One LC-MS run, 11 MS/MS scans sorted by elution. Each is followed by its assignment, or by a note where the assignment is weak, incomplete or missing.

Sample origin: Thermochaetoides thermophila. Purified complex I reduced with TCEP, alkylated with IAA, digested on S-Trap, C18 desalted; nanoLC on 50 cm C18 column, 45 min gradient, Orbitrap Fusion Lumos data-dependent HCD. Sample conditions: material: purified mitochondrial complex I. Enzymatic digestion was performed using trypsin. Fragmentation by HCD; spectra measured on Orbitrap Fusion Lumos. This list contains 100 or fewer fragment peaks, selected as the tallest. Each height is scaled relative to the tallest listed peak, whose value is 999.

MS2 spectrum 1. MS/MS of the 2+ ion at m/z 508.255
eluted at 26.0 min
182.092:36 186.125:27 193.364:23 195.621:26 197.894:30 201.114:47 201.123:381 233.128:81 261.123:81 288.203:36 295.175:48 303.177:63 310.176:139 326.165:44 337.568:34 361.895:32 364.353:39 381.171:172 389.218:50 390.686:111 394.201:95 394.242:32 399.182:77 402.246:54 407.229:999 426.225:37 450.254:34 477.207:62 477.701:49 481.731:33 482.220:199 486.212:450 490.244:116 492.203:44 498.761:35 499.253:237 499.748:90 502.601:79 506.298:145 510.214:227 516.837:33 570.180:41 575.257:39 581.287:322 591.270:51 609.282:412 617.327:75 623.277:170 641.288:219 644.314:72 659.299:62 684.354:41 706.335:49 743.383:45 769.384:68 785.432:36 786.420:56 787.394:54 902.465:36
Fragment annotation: 201.12 [a2]; 233.13 [int. PY-CO]; 261.12 [int. PY]; 310.18 [y2]; 381.17 [int. KE[Cation:Al]V]; 389.22 [y3-H2O]; 394.20 [y6²⁺]; 407.23 [y3]; 482.22 [a4]; 492.20 [b4-H2O]; 499.25 [prec-H2O²⁺]; 506.30 [y4]; 510.21 [b4]; 581.29 [a5]; 591.27 [b5-H2O]; 609.28 [b5]; 641.29 [y5-H2O]; 659.30 [y5]; 706.34 [b6]; 769.38 [y6-H2O]; 787.39 [y6]
Putative peptide: DIKEVPYK plus an aluminium ion in place of three protons (+23.958 Da), site not determined
Est. probability: 90%
Could also be: nothing close

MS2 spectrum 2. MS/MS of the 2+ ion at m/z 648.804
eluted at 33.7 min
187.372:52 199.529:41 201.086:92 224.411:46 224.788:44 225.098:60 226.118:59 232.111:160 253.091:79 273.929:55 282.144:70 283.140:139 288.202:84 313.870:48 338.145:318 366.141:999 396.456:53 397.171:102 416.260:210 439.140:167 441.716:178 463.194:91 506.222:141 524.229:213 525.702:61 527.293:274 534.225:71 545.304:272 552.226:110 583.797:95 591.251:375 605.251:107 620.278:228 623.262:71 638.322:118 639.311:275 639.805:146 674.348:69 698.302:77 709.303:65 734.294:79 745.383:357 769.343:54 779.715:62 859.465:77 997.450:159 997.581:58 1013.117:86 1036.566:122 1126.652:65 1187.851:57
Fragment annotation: 201.09 [b2]; 282.14 [b3-H2O]; 288.20 [y2]; 416.26 [y3]; 439.14 [b4]; 524.23 [a5]; 527.29 [y4-H2O]; 545.30 [y4]; 552.23 [b5]; 605.25 [b6-H2O]; 623.26 [b6]; 639.81 [prec-H2O²⁺]; 674.35 [y5]; 734.29 [b7-H2O]; 745.38 [y6]; 997.45 [y8]
Putative peptide: EAVDIAEEQLR with an aluminium ion in place of three protons (+23.958 Da) (unlocalised)
Est. probability: 90%
Could also be: nothing close

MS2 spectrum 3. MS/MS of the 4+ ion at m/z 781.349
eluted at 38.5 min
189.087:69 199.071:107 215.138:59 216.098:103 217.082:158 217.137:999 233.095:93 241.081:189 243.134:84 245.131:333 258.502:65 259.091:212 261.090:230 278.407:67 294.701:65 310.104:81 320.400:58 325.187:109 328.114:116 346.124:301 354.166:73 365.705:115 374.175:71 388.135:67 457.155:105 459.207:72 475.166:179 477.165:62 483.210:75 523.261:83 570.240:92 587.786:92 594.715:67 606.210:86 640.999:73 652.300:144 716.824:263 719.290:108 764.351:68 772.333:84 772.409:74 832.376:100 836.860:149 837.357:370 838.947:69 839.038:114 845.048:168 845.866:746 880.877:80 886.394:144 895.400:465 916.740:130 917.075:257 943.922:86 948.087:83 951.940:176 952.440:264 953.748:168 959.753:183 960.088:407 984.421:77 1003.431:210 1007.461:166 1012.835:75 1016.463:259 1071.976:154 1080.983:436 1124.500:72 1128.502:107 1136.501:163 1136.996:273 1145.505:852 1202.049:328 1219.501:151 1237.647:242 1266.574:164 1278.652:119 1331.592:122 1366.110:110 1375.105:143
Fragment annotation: 189.09 [int. ES-CO]; 199.07 [int. ES-H2O]; 215.14 [int. EI-CO]; 217.08 [int. ES]; 217.14 [a2]; 233.10 [int. ME-CO]; 241.08 [int. EE-H2O]; 243.13 [int. EI]; 245.13 [b2]; 259.09 [int. EE]; 261.09 [int. ME]; 328.11 [int. ESE-H2O]; 346.12 [int. ESE]; 365.71 [y6²⁺]; 374.18 [b3]; 388.14 [int. EEE]; 459.21 [int. SEEI]; 475.17 [int. ESEE]; 477.17 [int. MESE]; 523.26 [y9²⁺]; 587.79 [y10²⁺]; 652.30 [y11²⁺]; 716.82 [y12²⁺]; 719.29 [b6]; 772.33 [y13-H2O²⁺]; 832.38 [b7]; 836.86 [y14-H2O²⁺]; 837.36 [y14-NH3²⁺]; 845.87 [y14²⁺]; 886.39 [y15-H2O²⁺]; 895.40 [y15²⁺]; 916.74 [y23³⁺]; 917.08 [y23³⁺ iso1]; 951.94 [y16²⁺]; 952.44 [y16²⁺ iso1]; 959.75 [y24³⁺]; 960.09 [y24³⁺ iso1]; 1003.43 [y25³⁺]; 1007.46 [y17-H2O²⁺]; 1016.46 [y17²⁺]; 1071.98 [y18-H2O²⁺]; 1080.98 [y18²⁺]; 1136.50 [y19-H2O²⁺]; 1137.00 [y19-NH3²⁺]; 1145.51 [y19²⁺]; 1202.05 [y20²⁺]; 1219.50 [b10]; 1266.57 [y21²⁺]
Putative peptide: IMESEEIEEELVEEEEEEGEGGRRER at M+1
Est. probability: 99%
Could also be: nothing close
Formula: C125H201N35O56S
Monoisotopic mass: 3120.3677 Da
Stretches of unproven order: S4-E5, E18-E20, G21-R26

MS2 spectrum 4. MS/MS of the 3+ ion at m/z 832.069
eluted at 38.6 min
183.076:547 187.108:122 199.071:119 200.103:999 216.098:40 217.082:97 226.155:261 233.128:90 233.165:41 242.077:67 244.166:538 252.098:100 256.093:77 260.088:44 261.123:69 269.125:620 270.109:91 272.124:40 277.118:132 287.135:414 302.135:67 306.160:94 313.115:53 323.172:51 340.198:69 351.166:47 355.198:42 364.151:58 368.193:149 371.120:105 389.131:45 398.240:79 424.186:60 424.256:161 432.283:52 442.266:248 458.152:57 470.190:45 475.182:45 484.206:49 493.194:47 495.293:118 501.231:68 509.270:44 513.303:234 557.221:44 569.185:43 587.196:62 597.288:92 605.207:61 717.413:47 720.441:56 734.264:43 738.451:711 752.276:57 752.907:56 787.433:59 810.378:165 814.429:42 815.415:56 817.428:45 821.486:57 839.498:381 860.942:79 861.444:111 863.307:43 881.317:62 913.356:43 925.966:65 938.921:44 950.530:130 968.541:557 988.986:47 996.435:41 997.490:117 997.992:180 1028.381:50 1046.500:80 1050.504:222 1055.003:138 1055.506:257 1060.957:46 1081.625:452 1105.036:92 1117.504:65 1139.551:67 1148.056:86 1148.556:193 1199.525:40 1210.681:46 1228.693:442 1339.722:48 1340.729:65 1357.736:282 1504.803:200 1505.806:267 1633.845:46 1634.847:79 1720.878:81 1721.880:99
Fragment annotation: 183.08 [b2-NH3]; 187.11 [int. SV]; 199.07 [int. SE-H2O]; 200.10 [b2]; 216.10 [int. QS]; 217.08 [int. SE]; 226.16 [y2-H2O]; 242.08 [int. N[Deamidated]GS-H2O]; 244.17 [y2]; 260.09 [int. N[Deamidated]GS]; 269.13 [b3-H2O]; 270.11 [b3-NH3]; 272.12 [int. VN[Deamidated]G]; 277.12 [int. EF]; 287.14 [b3]; 302.14 [int. SVN[Deamidated]]; 364.15 [int. SEF]; 368.19 [b4-H2O]; 389.13 [int. N[Deamidated]GSE]; 398.24 [int. TPKA]; 424.19 [int. FEF]; 424.26 [y4-H2O]; 442.27 [y4]; 484.21 [b5-NH3]; 493.19 [int. ESEF]; 495.29 [y5-H2O]; 501.23 [b5]; 513.30 [y5]; 720.44 [y7-H2O]; 738.45 [y7]; 752.91 [y13²⁺]; 817.43 [y14²⁺]; 821.49 [y8-H2O]; 839.50 [y8]; 860.94 [y15²⁺]; 861.44 [y15²⁺ iso1]; 950.53 [y9-H2O]; 968.54 [y9]; 988.99 [y18-NH3²⁺]; 997.49 [y18²⁺]; 997.99 [y18²⁺ iso1]; 1046.50 [y19-NH3²⁺]; 1055.00 [y19²⁺]; 1055.51 [y19²⁺ iso1]; 1081.63 [y10]; 1117.50 [b21-NH3²⁺]; 1139.55 [y21-NH3²⁺]; 1148.06 [y21²⁺]; 1148.56 [y21²⁺ iso1]; 1210.68 [y11-H2O]; 1228.69 [y11]; 1339.72 [y12-H2O]; 1340.73 [y12-H2O iso1]; 1357.74 [y12]; 1504.80 [y13]; 1505.81 [y13 iso1]; 1633.85 [y14]; 1634.85 [y14 iso1]; 1720.88 [y15]; 1721.88 [y15 iso1]
Putative peptide: AQSVN[Deamidated]GSESEFEFIETPKAPTPK
Est. probability: 98%
Could also be: nothing close
Formula: C110H168N26O40
Monoisotopic mass: 2493.1911 Da
Stretches of unproven order: A1-Q2, G6-E8, P17-K18, P20-T21, P22-K23

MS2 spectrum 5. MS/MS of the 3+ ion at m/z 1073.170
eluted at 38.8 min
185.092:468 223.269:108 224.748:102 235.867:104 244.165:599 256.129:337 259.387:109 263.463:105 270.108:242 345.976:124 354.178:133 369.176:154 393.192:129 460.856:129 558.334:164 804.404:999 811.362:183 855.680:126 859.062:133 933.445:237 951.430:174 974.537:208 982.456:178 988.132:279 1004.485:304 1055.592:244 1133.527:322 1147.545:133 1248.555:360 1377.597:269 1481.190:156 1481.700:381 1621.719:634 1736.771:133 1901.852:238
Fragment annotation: 185.09 [b2]; 256.13 [b3]; 270.11 [int. PGD]; 354.18 [y6²⁺]; 369.18 [int. PGDV]; 393.19 [y3]; 804.40 [y7]; 811.36 [y14²⁺]; 933.45 [y8]; 1004.49 [y9]; 1133.53 [y10]; 1248.56 [y11]; 1377.60 [y12]; 1481.19 [y27²⁺]; 1481.70 [y27²⁺ iso1]; 1621.72 [y14]
Putative peptide: SPAPGDVGKNPFADKNPFEDEAEPSNLSMR at M+1
Est. probability: 90%
Could also be: nothing close
Formula: C138H210N38O49S
Monoisotopic mass: 3215.4830 Da
Stretches of unproven order: S1-P2, P4-N16, P17-F18, S25-L27, S28-R30

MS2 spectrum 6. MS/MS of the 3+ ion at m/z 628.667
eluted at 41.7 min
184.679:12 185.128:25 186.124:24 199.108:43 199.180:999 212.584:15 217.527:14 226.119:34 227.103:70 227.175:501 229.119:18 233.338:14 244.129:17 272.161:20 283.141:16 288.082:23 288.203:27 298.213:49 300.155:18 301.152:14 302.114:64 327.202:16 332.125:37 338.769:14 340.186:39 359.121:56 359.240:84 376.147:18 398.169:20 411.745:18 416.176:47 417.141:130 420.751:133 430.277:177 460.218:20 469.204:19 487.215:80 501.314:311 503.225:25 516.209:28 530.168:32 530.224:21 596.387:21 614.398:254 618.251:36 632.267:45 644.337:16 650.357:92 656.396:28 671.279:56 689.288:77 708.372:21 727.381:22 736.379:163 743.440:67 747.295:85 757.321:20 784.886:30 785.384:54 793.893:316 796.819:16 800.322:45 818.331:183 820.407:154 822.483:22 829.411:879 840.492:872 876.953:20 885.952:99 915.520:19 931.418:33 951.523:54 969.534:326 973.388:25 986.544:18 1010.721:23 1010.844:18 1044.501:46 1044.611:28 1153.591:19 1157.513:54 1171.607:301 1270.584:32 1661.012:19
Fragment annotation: none made
Putative peptide: unknown

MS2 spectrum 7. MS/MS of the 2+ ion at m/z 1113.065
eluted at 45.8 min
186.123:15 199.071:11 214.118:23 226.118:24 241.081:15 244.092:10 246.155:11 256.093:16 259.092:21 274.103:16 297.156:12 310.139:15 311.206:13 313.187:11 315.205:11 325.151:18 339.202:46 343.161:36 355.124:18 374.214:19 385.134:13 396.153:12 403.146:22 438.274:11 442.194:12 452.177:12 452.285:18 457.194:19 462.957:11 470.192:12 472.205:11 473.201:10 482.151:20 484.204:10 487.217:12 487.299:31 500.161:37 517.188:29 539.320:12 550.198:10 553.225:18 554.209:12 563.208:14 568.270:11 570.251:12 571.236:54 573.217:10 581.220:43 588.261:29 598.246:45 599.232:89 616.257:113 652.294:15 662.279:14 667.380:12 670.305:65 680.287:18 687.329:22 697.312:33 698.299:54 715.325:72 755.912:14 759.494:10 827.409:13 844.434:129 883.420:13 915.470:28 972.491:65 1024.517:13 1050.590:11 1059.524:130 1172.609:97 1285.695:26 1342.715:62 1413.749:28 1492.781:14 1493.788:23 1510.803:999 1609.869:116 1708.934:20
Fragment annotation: 186.12 [int. NV-CO]; 214.12 [int. NV]; 226.12 [int. PAG]; 241.08 [int. EE-H2O]; 244.09 [int. EN]; 246.16 [y2]; 256.09 [b3-H2O]; 259.09 [int. EE]; 274.10 [b3]; 313.19 [int. NVV]; 325.15 [int. ENV-H2O]; 339.20 [int. PAGL]; 343.16 [int. ENV]; 374.21 [y3]; 385.13 [b4-H2O]; 403.15 [b4]; 452.29 [int. PAGLI]; 472.21 [int. EENV]; 487.30 [y4]; 500.16 [b5-NH3]; 517.19 [b5]; 539.32 [int. PAGLIS]; 588.26 [a6]; 598.25 [b6-H2O]; 599.23 [b6-NH3]; 616.26 [b6]; 687.33 [a7]; 697.31 [b7-H2O]; 698.30 [b7-NH3]; 715.33 [b7]; 755.91 [y15²⁺]; 827.41 [y7-NH3]; 844.43 [y7]; 883.42 [b9]; 915.47 [y8]; 972.49 [y9]; 1059.52 [y10]; 1172.61 [y11]; 1285.70 [y12]; 1342.72 [y13]; 1413.75 [y14]; 1492.78 [y15-H2O]; 1493.79 [y15-NH3]; 1510.80 [y15]; 1609.87 [y16]; 1708.93 [y17]
Putative peptide: GSEENVVPAGLISGAPMELQAR
Est. probability: 99%
Could also be: nothing close
Formula: C94H157N27O33S
Monoisotopic mass: 2224.1158 Da
Stretches of unproven order: G1-E3, P16-E18, A21-R22

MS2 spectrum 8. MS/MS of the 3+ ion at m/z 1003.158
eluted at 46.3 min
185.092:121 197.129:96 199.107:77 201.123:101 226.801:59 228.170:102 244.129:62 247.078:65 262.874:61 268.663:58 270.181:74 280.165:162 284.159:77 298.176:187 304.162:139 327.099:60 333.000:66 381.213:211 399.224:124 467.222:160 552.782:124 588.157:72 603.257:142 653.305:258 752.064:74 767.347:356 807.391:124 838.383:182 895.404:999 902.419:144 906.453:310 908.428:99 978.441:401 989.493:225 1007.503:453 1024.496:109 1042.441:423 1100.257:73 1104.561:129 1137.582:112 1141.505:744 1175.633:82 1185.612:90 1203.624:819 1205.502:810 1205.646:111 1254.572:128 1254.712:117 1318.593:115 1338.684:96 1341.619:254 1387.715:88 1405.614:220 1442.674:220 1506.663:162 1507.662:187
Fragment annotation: 185.09 [int. PS]; 197.13 [int. PV]; 199.11 [int. TP]; 201.12 [int. VT]; 228.17 [b2]; 280.17 [int. VTP-H2O]; 284.16 [int. VPS]; 298.18 [int. VTP]; 304.16 [y2]; 381.21 [int. PVPS]; 399.22 [int. PSIT]; 467.22 [y3]; 552.78 [b10²⁺]; 603.26 [y9²⁺]; 653.31 [y4]; 767.35 [y5]; 807.39 [b7]; 838.38 [y6]; 895.40 [y7]; 902.42 [y15²⁺]; 906.45 [b8]; 978.44 [y8-CH4SO]; 989.49 [b9-H2O]; 1007.50 [b9]; 1042.44 [y8]; 1104.56 [b10]; 1141.51 [y9-CH4SO]; 1175.63 [a11]; 1185.61 [b11-H2O]; 1203.62 [b11]; 1205.50 [y9]; 1318.59 [y10]; 1341.62 [y11-CH4SO]; 1387.72 [b13]; 1405.61 [y11]; 1442.67 [y12-CH4SO]; 1506.66 [y12]; 1507.66 [y12 iso1]
Putative peptide: VKTYADEVTPVPSITSLYM[Oxidation]GANWYER at M+1
Est. probability: 99%
Could also be: nothing close
Formula: C136H204N32O43S
Monoisotopic mass: 3005.4481 Da
Stretches of unproven order: V1-K2, T3-E7, P12-S13, E25-R26

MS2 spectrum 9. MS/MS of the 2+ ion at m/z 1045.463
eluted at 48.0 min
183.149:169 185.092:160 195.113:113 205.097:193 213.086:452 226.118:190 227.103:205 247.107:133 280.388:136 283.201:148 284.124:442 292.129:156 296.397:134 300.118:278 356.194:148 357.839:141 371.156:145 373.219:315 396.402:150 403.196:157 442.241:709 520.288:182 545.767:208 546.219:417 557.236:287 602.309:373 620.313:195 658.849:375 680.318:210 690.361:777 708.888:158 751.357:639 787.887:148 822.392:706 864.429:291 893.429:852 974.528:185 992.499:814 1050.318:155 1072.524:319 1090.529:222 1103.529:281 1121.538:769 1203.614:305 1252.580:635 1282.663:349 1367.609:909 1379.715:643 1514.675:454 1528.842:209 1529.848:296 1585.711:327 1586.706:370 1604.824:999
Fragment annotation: 185.09 [int. SP]; 205.10 [b2]; 213.09 [int. PD]; 284.12 [int. PDA]; 292.13 [b3]; 300.12 [int. SPD]; 356.19 [y3-NH3]; 371.16 [int. SPDA]; 373.22 [y3]; 520.29 [y4]; 546.22 [int. PDAFD]; 557.24 [b6-H2O]; 680.32 [y5]; 751.36 [y6]; 822.39 [y7]; 893.43 [y8]; 992.50 [y9]; 1103.53 [y10-H2O]; 1121.54 [y10]; 1252.58 [y11]; 1367.61 [y12]; 1514.68 [y13]; 1585.71 [y14]; 1586.71 [y14 iso1]
Putative peptide: GFSPDAFDMEVAAAC[Carbamidomethyl]FPTR at M+1
Est. probability: 99%
Could also be: nothing close
Formula: C92H133N23O29S2
Monoisotopic mass: 2087.9081 Da
Stretches of unproven order: G1-F2, P4-D5, P17-R19

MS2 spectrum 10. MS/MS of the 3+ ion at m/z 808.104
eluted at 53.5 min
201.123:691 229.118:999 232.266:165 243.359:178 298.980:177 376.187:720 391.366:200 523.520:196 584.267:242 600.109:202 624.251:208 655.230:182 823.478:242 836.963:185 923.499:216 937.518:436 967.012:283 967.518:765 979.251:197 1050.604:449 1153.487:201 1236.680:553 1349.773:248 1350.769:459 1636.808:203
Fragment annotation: 201.12 [a2]; 229.12 [b2]; 376.19 [b3]; 584.27 [int. PEGSNV]; 823.48 [y7]; 937.52 [y8]; 967.01 [y17²⁺]; 967.52 [y17²⁺ iso1]; 1050.60 [y9]; 1236.68 [y10]; 1349.77 [y11]; 1350.77 [y11 iso1]
Putative peptide: EVFLPEGSNVLWLNGLHLIDR at M+1
Est. probability: 90%
Could also be: nothing close
Formula: C112H173N29O31
Monoisotopic mass: 2420.2852 Da
Stretches of unproven order: E1-V2, P5-V10, G15-R21

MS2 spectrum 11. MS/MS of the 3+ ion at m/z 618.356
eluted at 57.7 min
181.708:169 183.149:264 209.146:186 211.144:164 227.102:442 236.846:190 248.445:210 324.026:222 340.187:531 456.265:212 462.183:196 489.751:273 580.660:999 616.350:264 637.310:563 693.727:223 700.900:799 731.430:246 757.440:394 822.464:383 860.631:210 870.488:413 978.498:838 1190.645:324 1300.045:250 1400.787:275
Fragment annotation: 183.15 [a2]; 211.14 [b2]; 227.10 [int. PE]; 340.19 [b3]; 489.75 [y8²⁺]; 580.66 [y15³⁺]; 700.90 [y12²⁺]; 757.44 [y13²⁺]; 870.49 [y15²⁺]; 978.50 [y8]; 1190.65 [y10]; 1400.79 [y12]
Putative peptide: IPELPLVIPDVIWAQK + a sodium ion in place of a proton (+21.982 Da) (site open)
Est. probability: 40%
Could also be: nothing close